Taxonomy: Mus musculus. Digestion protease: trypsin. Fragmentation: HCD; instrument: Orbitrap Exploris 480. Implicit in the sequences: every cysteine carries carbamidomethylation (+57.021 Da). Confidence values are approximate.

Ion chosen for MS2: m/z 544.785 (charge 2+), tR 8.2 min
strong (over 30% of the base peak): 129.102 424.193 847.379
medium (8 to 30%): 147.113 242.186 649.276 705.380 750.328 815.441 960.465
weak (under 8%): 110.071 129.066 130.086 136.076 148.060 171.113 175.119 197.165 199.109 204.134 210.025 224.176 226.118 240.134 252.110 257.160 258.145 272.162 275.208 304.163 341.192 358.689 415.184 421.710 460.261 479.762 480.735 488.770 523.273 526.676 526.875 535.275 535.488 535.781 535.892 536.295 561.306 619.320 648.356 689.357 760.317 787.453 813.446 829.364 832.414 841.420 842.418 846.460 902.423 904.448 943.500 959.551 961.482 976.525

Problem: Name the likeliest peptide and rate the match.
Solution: KLPTSEEER - 99%

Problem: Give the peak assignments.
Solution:
y7 847.379
y7++ 424.193
b2 242.186
y8 960.465
y5 649.276
y6 750.328
y1 175.119
y2 304.163
internal PT-CO 171.113
b2-H2O 224.176
y8++ 480.735
internal PT 199.109
y7-H2O 829.364
y7-H2O++ 415.184
p-H2O++ 535.781

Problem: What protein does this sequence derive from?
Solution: TP53-binding protein 1 (Tp53bp1, P70399), residues 1666 to 1674 (not unique: other genes encoding it, 1).